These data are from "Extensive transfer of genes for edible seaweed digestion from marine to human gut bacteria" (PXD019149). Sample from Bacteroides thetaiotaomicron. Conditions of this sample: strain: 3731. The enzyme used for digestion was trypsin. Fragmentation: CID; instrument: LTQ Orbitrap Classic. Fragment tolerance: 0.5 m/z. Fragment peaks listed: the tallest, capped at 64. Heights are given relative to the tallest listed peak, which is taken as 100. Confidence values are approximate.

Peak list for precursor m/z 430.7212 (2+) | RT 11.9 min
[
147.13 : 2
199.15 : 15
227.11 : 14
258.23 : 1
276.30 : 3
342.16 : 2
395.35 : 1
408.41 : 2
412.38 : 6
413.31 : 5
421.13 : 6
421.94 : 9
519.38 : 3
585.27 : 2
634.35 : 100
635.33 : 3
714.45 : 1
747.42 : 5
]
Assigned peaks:
147.13	y1
276.30	y2
519.38	y4
634.35	y5
747.42	y6
227.11	b2
342.16	b3
585.27	b5
714.45	b6
258.23	y2-H2O
199.15	a2
421.94	precursor-H2O++
635.33	y5 isotope
Ranking:
1) LIDNEEK, 0.99
Molecular formula: C36H61N9O15 | Measured neutral mass: 859.428 Da | Order taken from the database: N4-E5